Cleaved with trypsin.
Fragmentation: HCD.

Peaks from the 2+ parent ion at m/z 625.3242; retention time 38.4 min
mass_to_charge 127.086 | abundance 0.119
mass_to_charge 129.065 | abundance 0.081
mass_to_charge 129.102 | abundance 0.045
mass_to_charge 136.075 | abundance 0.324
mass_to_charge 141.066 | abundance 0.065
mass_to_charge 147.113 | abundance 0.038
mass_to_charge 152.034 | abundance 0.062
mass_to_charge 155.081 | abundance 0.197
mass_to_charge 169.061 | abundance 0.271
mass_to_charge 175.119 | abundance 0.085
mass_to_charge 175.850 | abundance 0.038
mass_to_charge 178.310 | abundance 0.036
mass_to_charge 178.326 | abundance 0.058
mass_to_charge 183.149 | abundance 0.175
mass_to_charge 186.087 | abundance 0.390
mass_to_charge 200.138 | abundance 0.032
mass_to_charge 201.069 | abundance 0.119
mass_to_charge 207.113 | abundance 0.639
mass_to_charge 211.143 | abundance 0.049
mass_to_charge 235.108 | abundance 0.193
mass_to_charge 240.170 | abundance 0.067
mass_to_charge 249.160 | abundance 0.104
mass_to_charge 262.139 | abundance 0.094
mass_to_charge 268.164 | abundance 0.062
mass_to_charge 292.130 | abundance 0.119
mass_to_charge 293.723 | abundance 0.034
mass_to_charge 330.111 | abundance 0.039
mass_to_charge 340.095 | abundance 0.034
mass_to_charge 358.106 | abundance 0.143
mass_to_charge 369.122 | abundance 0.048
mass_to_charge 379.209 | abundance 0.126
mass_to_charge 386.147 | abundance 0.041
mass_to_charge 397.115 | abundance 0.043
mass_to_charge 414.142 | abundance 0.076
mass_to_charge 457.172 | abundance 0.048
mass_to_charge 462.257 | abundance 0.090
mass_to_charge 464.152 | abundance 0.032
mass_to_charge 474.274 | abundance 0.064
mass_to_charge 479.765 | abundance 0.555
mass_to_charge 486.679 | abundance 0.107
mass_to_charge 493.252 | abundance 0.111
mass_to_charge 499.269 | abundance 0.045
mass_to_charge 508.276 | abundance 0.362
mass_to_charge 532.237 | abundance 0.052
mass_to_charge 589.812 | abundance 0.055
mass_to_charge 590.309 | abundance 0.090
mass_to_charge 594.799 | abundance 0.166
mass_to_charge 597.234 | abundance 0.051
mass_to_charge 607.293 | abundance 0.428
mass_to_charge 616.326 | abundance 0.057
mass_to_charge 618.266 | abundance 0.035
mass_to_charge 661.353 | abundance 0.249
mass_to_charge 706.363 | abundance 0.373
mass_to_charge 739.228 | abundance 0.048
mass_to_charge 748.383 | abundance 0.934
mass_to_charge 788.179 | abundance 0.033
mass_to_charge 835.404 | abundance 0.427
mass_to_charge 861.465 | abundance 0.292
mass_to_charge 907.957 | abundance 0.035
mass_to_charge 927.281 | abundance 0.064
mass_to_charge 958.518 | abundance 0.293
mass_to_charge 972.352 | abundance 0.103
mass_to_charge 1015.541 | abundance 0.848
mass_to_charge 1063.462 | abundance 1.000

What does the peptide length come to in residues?
A total of 12 residues.

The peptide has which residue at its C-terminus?
That is lysine (K).

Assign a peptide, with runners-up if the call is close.
AYGPISAQTVDK (99%)

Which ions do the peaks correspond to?
| m/z | ion |
|---|---|
| 127.086 | internal GP-28 |
| 129.102 | y1-18 |
| 136.075 | imm(Y) |
| 147.113 | y1 |
| 155.081 | internal GP |
| 183.149 | internal PI-28 |
| 207.113 | a2 |
| 211.143 | internal PI |
| 235.108 | b2 |
| 262.139 | y2 |
| 268.164 | internal GPI |
| 292.130 | b3 |
| 462.257 | y4 |
| 479.765 | y9(2+) |
| 499.269 | y10-18(2+) |
| 508.276 | y10(2+) |
| 589.812 | y11(2+) |
| 590.309 | y5 |
| 616.326 | precursor-18(2+) |
| 661.353 | y6 |
| 748.383 | y7 |
| 861.465 | y8 |
| 958.518 | y9 |
| 1015.541 | y10 |

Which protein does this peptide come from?
assimilatory sulfite reductase (NADPH) (AAT19DRAFT_10374, A0A2T0A0H7, Rhodotorula toruloides), residues 490 to 501 (other genes whose proteins hold it: 2).

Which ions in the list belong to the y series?
y1, y2, y4, y5, y6, y7, y8, y9, y10 and y11.